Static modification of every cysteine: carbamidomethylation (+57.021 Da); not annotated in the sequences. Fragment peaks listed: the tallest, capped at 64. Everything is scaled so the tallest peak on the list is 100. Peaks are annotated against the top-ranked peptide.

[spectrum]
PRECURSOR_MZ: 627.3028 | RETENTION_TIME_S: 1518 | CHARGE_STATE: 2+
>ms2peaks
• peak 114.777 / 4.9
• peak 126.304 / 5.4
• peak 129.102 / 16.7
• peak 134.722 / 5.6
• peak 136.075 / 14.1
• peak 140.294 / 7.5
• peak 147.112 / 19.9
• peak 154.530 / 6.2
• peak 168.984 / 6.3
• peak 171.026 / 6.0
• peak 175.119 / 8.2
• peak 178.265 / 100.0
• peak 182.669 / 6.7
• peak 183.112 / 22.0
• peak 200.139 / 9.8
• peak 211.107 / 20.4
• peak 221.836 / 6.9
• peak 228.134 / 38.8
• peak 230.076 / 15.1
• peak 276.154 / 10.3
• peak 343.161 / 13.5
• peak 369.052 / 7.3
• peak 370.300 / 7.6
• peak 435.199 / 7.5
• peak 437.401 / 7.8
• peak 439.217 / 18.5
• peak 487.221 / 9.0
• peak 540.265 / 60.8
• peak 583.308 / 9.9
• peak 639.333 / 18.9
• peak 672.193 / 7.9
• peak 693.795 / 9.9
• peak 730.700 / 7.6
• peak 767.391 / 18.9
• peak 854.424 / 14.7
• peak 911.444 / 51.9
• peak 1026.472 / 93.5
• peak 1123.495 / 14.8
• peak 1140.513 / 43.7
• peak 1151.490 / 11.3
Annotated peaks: y1 +K = 147.11, y2 +E = 276.15, y3 +Y = 439.22, y4 +T = 540.27, y5 +V = 639.33, y6 +Q = 767.39, y7 +S = 854.42, y8 +G = 911.44, y9 +D = 1026.47, y10 +N = 1140.51, b2 +LN = 228.13, b3 +D = 343.16, y1-H2O = 129.10, y10-NH3 = 1123.50, b2-NH3 = 211.11, a2 = 200.14, int. ND = 230.08, Y immonium = 136.08
Putative peptide: LNDGSQVTYEK, 99%
Modified residues: none | Molecular formula: C53H84N14O21 | Theoretical neutral mass: 1252.5935 Da | Explained intensity: 65% | Order taken from the database: none

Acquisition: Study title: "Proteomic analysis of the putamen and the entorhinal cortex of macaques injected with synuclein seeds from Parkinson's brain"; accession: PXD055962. The sample: organism: Papio (baboon). Enzyme used for proteolysis: trypsin. The fragmentation method was HCD, and the measurements were made on Orbitrap Fusion Lumos.